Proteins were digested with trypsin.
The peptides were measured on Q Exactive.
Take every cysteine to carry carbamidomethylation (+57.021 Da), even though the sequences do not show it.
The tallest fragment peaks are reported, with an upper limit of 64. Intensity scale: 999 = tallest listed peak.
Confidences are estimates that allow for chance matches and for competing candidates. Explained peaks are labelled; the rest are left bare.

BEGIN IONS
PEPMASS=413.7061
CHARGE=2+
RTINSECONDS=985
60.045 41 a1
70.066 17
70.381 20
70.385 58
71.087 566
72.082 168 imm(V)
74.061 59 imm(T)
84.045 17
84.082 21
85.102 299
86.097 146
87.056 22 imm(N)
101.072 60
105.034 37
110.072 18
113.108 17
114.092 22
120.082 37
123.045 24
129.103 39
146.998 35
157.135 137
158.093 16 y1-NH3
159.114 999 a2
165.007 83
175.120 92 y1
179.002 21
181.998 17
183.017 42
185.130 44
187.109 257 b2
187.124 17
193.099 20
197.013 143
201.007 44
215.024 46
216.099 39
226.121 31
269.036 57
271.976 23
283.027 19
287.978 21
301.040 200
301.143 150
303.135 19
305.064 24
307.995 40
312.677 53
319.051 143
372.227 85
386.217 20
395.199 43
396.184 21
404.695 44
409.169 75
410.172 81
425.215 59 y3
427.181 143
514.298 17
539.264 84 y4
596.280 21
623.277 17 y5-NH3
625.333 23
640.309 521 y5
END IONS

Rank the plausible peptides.
SVTNSYR (95%)

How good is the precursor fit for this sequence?
Since the calculated m/z is 413.7063, the error works out to -0.5 ppm.

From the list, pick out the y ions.
y1, y3, y4 and y5.

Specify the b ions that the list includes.
b2.

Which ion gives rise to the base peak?
The signal at m/z 159.114 is annotated a2: the first 2 residues (SV), charge 1+, minus CO.